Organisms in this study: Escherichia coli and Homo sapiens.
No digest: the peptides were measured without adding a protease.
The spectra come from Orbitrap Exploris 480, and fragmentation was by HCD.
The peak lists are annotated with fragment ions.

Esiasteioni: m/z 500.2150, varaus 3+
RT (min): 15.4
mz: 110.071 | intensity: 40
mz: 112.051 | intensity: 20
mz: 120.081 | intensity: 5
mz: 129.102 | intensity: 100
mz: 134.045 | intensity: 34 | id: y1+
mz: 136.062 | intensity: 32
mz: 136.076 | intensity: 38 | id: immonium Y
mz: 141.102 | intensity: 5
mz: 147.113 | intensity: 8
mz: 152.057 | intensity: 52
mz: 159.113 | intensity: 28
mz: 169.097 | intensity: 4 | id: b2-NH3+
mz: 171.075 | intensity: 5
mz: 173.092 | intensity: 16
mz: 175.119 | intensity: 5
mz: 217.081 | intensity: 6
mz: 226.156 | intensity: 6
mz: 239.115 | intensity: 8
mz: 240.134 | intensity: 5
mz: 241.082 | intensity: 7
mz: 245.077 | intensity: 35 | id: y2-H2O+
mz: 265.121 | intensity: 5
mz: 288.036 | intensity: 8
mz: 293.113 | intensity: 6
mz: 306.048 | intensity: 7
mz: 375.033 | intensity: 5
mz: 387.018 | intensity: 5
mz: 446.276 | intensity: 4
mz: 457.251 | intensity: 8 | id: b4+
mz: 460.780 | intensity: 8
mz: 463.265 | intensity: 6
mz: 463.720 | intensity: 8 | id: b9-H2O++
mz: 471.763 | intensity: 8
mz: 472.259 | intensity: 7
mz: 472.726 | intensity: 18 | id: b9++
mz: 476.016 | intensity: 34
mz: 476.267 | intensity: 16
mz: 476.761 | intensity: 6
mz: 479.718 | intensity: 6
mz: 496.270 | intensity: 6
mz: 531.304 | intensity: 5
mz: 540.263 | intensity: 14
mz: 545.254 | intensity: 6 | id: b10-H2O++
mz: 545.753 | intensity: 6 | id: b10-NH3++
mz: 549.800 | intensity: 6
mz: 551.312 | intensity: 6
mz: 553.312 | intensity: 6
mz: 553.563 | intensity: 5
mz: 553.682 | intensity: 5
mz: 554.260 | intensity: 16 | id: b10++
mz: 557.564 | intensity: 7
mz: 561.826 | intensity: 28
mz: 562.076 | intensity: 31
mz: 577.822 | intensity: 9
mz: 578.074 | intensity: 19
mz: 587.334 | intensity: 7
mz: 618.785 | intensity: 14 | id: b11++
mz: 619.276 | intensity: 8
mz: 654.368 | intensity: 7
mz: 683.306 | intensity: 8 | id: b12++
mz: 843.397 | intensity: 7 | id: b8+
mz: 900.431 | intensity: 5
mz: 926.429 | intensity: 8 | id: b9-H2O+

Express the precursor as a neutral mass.
It is 1497.623 Da, since (m/z − 1.00728) × 3 gives that value.

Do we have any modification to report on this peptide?
The answer is no.

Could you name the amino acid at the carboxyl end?
It is aspartate (D).

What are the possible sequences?
KGRDPSSDTYEED (prob. 0.99)